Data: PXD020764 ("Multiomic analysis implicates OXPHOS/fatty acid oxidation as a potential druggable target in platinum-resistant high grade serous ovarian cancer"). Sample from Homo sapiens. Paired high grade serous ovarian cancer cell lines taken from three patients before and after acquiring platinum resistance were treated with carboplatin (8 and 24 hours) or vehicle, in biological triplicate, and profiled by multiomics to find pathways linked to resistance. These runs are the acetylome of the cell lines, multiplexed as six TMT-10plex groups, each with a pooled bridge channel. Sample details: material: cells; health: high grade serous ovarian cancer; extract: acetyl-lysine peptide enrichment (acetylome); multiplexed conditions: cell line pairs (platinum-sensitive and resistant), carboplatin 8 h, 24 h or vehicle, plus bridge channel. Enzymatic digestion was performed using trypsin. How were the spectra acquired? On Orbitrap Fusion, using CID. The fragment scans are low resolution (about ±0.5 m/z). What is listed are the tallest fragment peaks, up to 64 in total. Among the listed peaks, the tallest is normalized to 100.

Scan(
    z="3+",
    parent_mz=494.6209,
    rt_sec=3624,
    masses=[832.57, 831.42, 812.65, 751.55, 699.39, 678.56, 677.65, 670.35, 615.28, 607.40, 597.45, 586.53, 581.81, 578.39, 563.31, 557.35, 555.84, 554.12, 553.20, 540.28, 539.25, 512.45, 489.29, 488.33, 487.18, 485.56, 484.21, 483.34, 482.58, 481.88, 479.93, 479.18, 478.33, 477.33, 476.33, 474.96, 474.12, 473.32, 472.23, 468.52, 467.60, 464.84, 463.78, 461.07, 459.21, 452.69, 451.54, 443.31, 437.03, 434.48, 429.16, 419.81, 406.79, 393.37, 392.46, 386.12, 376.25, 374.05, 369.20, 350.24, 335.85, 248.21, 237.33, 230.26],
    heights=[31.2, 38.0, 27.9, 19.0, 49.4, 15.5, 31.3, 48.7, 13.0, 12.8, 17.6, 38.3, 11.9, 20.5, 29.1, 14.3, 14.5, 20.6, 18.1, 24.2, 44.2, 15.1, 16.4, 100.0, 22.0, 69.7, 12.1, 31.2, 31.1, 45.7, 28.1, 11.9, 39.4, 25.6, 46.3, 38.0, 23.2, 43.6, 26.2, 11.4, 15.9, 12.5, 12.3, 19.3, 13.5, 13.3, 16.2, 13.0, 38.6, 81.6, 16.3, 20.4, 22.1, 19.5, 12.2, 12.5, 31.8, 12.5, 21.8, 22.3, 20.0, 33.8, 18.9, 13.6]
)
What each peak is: [(699.39, "b4"), (670.35, "y6"), (539.25, "y5"), (812.65, "b5"), (472.23, "b6²⁺"), (350.24, "b4²⁺"), (406.79, "b5²⁺"), (369.20, "y3"), (335.85, "y6²⁺"), (557.35, "b8²⁺"), (392.46, "y7²⁺")]
Top hit: [+229.1629]-EGK[+42.0106]LIMGIGHR
Probability correct: 95%
Could also be: none close
PTMs: a TMT 6/10/11-plex tag on the N-terminus and acetylation on K3 | Formula: C62[13C]4H113N18[15N]O17S | Precursor error: +1.5 ppm | Intensity explained: 18% | Protein match: ATP-citrate synthase (ACLY, P53396)